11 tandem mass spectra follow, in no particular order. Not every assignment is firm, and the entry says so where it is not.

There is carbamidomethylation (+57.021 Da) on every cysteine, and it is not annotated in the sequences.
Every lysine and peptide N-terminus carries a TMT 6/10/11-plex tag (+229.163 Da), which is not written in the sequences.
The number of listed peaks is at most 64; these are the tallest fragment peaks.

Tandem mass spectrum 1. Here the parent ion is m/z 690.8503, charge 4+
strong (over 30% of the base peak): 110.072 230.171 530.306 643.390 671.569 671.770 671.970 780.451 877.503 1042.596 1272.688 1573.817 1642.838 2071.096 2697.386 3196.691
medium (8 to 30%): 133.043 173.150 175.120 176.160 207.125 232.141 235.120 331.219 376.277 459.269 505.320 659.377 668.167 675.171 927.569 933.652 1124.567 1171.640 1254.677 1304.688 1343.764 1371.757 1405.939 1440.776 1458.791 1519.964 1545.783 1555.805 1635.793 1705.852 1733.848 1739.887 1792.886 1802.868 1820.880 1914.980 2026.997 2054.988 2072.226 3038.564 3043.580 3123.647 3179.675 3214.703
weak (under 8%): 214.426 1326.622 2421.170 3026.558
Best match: no peptide assigned

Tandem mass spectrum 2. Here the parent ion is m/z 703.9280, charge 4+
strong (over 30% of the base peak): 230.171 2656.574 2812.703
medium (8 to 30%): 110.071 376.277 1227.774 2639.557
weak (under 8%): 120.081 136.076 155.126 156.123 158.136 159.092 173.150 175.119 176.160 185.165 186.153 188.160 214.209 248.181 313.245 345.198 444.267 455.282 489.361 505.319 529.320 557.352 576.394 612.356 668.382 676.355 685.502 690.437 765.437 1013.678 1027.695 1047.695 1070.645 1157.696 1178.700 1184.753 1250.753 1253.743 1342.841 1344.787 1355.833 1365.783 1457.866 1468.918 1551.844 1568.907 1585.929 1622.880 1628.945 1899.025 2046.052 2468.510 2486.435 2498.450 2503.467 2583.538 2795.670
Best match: DVIVKVDQICHKNSIK - 0.99
Cleavages seen: 13 of 15
Identified fragments:
mz,ion
376.277,y1
489.361,y2
576.394,y3
690.437,y4
1047.695,y5
1184.753,y6
1344.787,y7
1457.866,y8
1585.929,y9
529.320,y9+++
2468.510,y15
345.198,b1
444.267,b2
557.352,b3
1013.678,b5
1227.774,b7
1355.833,b8
1468.918,b9
1628.945,b10
1568.907,y9-NH3
2812.703,p
110.071,H immonium
230.171,whole tag

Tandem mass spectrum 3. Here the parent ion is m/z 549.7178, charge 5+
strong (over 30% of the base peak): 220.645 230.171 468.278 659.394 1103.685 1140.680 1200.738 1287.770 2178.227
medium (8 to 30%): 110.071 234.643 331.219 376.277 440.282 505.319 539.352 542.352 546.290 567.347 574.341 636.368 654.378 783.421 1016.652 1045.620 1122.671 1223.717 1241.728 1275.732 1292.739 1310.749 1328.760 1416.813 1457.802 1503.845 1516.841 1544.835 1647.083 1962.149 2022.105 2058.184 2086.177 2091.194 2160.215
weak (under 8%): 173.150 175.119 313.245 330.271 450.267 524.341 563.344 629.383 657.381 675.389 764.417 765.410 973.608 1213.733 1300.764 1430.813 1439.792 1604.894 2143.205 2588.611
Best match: GALDAQLRQAAGGALQVVHSRQLR - 0.25
Identified fragments:
mz,ion
175.119,y1
659.394,y5
1122.671,y9
657.381,b5
2086.177,b19
654.378,b11-NH3++
1604.894,b15-H2O
629.383,a5
2058.184,a19
110.071,H immonium
230.171,whole tag

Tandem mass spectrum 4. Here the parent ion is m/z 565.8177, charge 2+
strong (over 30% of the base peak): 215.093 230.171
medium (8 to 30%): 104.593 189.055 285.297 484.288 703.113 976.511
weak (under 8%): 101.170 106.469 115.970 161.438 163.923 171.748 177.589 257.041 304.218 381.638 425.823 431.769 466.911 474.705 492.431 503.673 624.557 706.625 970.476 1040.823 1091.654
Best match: unassigned

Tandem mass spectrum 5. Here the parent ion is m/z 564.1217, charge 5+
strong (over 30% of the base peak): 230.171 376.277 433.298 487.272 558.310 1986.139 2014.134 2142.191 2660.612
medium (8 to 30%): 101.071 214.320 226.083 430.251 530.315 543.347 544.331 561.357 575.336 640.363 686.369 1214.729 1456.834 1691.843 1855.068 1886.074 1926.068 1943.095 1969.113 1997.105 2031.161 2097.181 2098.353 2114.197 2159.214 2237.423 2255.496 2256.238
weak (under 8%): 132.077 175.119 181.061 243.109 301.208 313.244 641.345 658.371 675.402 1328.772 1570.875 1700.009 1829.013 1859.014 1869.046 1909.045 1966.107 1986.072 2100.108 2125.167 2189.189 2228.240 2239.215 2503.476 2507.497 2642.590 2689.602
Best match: AEGAQNQGKKGEGAQNQGK - 0.99
Cleavages seen: 13 of 18
Identified fragments:
mz,ion
376.277,y1
433.298,y2
561.357,y3
675.402,y4
301.208,b1
430.251,b2
487.272,b3
558.310,b4
686.369,b5
1700.009,b10
1886.074,b12
1943.095,b13
2014.134,b14
2142.191,b15
2256.238,b16
543.347,y3-H2O
544.331,y3-NH3
658.371,y4-NH3
1456.834,y10-H2O
2114.197,y14-NH3
1869.046,b12-NH3
1926.068,b13-NH3
1997.105,b14-NH3
2125.167,b15-NH3
2239.215,b16-NH3
530.315,a4
1986.139,a14
2228.240,a16
243.109,internal QN
101.071,Q immonium
230.171,whole tag

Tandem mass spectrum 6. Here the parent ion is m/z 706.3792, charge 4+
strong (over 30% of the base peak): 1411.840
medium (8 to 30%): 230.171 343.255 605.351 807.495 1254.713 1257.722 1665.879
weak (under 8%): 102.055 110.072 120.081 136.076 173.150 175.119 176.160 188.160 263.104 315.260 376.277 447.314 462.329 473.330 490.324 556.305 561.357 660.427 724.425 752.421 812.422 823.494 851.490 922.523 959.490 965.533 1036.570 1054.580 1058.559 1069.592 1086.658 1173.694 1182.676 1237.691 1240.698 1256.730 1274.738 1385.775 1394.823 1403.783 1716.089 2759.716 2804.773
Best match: KAAELDSTEFDVVFNAAHMLR - 0.99
Cleavages seen: 10 of 20
Identified fragments:
mz,ion
175.119,y1
556.305,y4
812.422,y7
959.490,y8
1058.559,y9
1086.658,b6
1173.694,b7
1274.738,b8
1403.783,b9
1665.879,b11
1256.730,b8-H2O
1257.722,b8-NH3
1385.775,b9-H2O
102.055,E immonium
110.072,H immonium
120.081,F immonium
230.171,whole tag

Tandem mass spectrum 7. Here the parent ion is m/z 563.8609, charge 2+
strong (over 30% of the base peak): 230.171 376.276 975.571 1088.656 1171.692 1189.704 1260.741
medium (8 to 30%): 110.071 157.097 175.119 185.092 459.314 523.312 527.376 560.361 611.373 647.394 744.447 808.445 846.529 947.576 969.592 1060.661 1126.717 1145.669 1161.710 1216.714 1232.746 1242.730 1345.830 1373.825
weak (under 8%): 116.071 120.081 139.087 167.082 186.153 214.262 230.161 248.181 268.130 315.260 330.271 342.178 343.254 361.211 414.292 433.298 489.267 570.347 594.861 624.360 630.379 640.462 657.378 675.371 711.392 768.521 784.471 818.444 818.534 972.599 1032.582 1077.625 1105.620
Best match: LALIQPSR - 0.65
Identified fragments:
mz,ion
175.119,y1
784.471,y7
343.254,b1
414.292,b2
527.376,b3
640.462,b4
768.521,b5
342.178,y3-NH3
315.260,a1
1126.717,p
230.171,whole tag

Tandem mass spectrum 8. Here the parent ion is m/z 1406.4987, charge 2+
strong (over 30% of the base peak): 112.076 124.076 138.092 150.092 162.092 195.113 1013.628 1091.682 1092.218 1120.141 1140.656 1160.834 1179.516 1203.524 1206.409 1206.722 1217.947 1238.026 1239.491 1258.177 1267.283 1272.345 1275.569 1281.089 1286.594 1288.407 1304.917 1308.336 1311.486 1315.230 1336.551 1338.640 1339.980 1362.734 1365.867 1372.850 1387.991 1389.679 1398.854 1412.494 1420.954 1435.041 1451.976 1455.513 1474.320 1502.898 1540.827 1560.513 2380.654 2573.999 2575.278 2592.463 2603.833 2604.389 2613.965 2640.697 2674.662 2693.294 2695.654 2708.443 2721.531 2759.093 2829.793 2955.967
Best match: unassigned

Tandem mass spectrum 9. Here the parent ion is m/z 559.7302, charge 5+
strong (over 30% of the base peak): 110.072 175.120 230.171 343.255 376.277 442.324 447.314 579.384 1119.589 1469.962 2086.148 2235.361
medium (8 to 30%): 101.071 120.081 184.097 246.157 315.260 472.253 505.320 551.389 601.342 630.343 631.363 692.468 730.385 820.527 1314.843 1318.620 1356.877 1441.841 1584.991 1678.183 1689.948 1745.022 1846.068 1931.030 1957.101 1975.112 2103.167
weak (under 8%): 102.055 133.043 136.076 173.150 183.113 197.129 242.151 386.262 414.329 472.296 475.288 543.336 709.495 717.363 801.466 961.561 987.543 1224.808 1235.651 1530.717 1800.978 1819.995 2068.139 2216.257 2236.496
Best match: IVHLQETCDLGKIKPEAR - 0.99
Cleavages seen: 13 of 17
Identified fragments:
mz,ion
175.120,y1
246.157,y2
472.253,y4
1356.877,y8
1469.962,y9
1584.991,y10
1745.022,y11
1846.068,y12
1975.112,y13
2103.167,y14
2216.257,y15
343.255,b1
442.324,b2
579.384,b3
692.468,b4
820.527,b5
475.288,b6++
1957.101,y13-H2O
2086.148,y14-NH3
315.260,a1
414.329,a2
551.389,a3
242.151,internal LQ
101.071,Q immonium
102.055,E immonium
110.072,H immonium
133.043,C(cam) immonium
230.171,whole tag

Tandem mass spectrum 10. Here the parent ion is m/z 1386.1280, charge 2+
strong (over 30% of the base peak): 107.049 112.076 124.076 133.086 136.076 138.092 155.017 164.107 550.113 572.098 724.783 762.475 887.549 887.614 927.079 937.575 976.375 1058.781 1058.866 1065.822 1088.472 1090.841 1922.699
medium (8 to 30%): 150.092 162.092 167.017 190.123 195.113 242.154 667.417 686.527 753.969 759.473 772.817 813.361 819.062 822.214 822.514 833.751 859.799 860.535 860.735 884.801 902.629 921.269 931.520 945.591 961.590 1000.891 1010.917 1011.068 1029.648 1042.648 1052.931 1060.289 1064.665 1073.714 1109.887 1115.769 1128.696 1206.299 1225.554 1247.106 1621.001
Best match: unknown

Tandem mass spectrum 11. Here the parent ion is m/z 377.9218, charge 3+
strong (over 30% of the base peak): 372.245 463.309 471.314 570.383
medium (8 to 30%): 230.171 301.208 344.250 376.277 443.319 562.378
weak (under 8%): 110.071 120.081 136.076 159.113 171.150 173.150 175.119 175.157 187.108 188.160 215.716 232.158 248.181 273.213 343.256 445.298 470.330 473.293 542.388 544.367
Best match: AAVVVSK - 0.85
Cleavages seen: 6 of 6
Identified fragments:
mz,ion
376.277,y1
463.309,y2
232.158,y2++
562.378,y3
301.208,b1
372.245,b2
471.314,b3
570.383,b4
445.298,y2-H2O
544.367,y3-H2O
273.213,a1
344.250,a2
443.319,a3
542.388,a4
159.113,internal VS-CO
187.108,internal VS
230.171,whole tag

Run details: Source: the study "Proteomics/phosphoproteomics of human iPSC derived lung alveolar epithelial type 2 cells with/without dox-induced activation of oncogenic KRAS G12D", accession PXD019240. The sample was obtained from Homo sapiens. Proteolysis: trypsin. Data were collected on Q Exactive HF-X. The peak lists were processed by MaxQuant, which moves fragments of known charge to their 1+ m/z.